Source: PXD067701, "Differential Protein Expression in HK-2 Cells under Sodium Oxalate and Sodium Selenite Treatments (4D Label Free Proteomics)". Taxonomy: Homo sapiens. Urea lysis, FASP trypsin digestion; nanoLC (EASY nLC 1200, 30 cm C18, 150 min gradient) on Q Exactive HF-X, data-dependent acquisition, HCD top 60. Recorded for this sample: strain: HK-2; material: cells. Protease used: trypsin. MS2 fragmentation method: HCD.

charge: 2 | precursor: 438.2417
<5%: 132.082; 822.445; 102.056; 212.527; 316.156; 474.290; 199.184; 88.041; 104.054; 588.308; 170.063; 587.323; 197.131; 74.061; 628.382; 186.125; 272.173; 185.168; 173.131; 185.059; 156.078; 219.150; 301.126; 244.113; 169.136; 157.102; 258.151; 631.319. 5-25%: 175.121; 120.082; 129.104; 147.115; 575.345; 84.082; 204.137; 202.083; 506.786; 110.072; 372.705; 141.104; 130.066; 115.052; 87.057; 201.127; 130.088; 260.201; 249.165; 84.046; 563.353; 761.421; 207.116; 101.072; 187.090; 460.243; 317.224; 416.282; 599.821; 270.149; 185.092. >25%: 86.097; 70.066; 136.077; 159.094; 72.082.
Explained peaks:
- y1, 147.115
- y2, 260.201
- y4, 474.290
- y5, 575.345
- y6, 761.421
- b2, 115.052
- b3, 301.126
- y1-18, 129.104
- y1-17, 130.088
- y6-17^2, 372.705
- a2, 87.057
- imm(V), 72.082
- imm(T), 74.061
- imm(K-17), 84.082
- imm(L/I), 86.097
- imm(D), 88.041
- imm(W), 159.094
What it could be:
  GGWTDVLK [98%]
Modified residues: none
Formula: C40H62N10O12
Monoisotopic mass: 874.4549 Da
Error: +15.9 ppm
Intensity explained: 45%
Cleavages seen: 5 of 7
Protein: Bcl-2-related ovarian killer protein (BOK, Q9UMX3)
Position in protein: 169-176
Observed mass: 874.469 Da